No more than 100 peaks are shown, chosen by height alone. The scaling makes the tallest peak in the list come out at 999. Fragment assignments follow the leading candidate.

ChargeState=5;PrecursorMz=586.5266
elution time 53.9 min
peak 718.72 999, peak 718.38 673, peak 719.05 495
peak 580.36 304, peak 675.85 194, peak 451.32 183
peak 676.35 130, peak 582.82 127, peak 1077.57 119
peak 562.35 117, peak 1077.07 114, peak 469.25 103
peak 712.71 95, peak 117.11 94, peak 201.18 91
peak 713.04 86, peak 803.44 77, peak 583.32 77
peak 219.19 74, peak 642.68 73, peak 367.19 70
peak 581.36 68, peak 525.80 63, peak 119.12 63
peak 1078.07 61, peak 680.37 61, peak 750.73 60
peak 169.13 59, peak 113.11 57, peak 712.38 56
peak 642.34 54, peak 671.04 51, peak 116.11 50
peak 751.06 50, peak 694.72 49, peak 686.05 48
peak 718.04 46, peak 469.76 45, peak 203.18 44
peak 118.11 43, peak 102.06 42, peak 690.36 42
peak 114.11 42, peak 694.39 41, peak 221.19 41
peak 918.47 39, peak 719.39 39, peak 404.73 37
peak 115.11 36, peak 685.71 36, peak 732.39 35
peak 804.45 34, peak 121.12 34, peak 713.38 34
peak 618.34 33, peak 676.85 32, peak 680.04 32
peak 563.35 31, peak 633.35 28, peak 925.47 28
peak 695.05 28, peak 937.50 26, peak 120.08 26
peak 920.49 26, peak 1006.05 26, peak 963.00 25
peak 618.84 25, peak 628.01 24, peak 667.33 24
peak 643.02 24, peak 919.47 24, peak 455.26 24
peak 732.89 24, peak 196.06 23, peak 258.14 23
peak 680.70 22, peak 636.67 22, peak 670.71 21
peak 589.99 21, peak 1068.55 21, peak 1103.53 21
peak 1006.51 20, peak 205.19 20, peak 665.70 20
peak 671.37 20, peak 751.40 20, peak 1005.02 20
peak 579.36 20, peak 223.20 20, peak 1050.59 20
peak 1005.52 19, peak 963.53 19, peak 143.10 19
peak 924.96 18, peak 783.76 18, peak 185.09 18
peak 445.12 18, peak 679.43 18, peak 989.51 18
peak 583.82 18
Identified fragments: 451.32 (y1), 580.36 (y2), 404.73 (b4(2+)), 937.50 (b5), 469.25 (b5(2+)), 1050.59 (b6), 525.80 (b6(2+)), 582.82 (b7(2+)), 618.34 (b8(2+)), 675.85 (b9(2+)), 732.39 (b10(2+)), 963.00 (b14(2+)), 642.34 (b14(3+)), 680.04 (b15(3+)), 1077.07 (b16(2+)), 718.38 (b16(3+)), 750.73 (b17(3+)), 783.76 (b18(3+)), 562.35 (y2-H2O), 920.49 (b5-NH3), 667.33 (b9-NH3(2+)), 1068.55 (b16-NH3(2+)), 102.06 (immonium E), 113.11 (reporter ion), 114.11 (reporter ion), 115.11 (reporter ion), 116.11 (reporter ion), 117.11 (reporter ion), 118.11 (reporter ion), 119.12 (reporter ion), 121.12 (reporter ion), 469.76 (b5(2+) isotope), 563.35 (y2-H2O isotope), 581.36 (y2 isotope), 583.32 (b7(2+) isotope), 583.82 (b7(2+) 2nd isotope), 618.84 (b8(2+) isotope), 642.68 (b14(3+) isotope), 643.02 (b14(3+) 2nd isotope), 676.35 (b9(2+) isotope), 676.85 (b9(2+) 2nd isotope), 680.37 (b15(3+) isotope), 680.70 (b15(3+) 2nd isotope), 718.72 (b16(3+) isotope), 719.05 (b16(3+) 2nd isotope), 719.39 (b16(3+) 3rd isotope), 732.89 (b10(2+) isotope), 751.06 (b17(3+) isotope), 751.40 (b17(3+) 2nd isotope), 1077.57 (b16(2+) isotope), 1078.07 (b16(2+) 2nd isotope)
ID: [+304.2054]-ARFEELNADLFRGTLDPVEK[+304.2054]
Conf.: almost certain
Lower-ranked matches: nothing close
Formula: C117[13C]14H210N34[15N]2O39
Monoisotopic mass: 2927.5966 Da
Precursor mass error: -0.0 ppm
Cleavages seen: 13 of 19
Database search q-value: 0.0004
Observed mass: 2927.597 Da

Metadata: The sample was prepared from Rattus rattus. Experimental condition: material: INS-1E insulinoma cells; strain: INS-1E. Digested with trypsin. Mass spectrometer: LTQ Orbitrap Velos. Fragmentation method: HCD.